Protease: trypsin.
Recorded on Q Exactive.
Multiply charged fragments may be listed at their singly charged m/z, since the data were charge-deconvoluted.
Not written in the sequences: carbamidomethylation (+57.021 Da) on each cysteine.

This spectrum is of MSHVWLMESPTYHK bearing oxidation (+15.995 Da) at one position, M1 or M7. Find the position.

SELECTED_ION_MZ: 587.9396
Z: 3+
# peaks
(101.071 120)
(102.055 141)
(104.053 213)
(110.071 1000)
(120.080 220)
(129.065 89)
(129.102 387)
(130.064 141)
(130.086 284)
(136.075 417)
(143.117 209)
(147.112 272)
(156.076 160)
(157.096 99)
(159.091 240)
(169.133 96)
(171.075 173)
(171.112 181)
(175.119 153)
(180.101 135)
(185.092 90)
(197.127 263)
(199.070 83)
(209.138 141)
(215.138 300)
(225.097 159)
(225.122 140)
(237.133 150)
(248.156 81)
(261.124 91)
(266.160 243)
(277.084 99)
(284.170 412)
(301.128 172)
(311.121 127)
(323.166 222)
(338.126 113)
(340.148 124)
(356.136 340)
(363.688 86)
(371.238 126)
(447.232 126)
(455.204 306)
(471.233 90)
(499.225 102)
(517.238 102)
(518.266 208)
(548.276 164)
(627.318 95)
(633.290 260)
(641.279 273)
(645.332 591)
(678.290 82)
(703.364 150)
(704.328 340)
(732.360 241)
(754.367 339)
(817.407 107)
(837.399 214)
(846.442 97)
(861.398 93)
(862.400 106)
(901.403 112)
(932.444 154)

The site turns out to be M7: MSHVWLM(ox)ESPTYHK. It is M7, and not M1, that fits b3+ at 356.136, b4+ at 455.204 and b6+ at 754.367.

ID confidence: almost certain, 99%
Peak identities: 102.055 [imm(E)] | 104.053 [imm(M)] | 110.071 [imm(H)] | 129.102 [y1-H2O+] | 130.086 [y1-NH3+] | 136.075 [imm(Y)] | 147.112 [y1+] | 157.096 [internal SP-CO] | 159.091 [imm(W)] | 185.092 [internal SP] | 209.138 [internal HV-CO] | 225.097 [internal SH] | 237.133 [internal HV] | 261.124 [internal LM(ox)] | 266.160 [y2-H2O+] | 277.084 [internal M(ox)E] | 284.170 [y2+] | 301.128 [internal YH] | 323.166 [y5++] | 338.126 [b3-H2O+] | 356.136 [b3+] | 447.232 [y3+] | 455.204 [b4+] | 499.225 [internal PTYH] | 548.276 [y4+] | 627.318 [y5-H2O+] | 641.279 [b5+] | 645.332 [y5+] | 732.360 [y6+] | 754.367 [b6+] | 837.399 [b7-CH4SO+] | 861.398 [y7+] | 901.403 [b7+]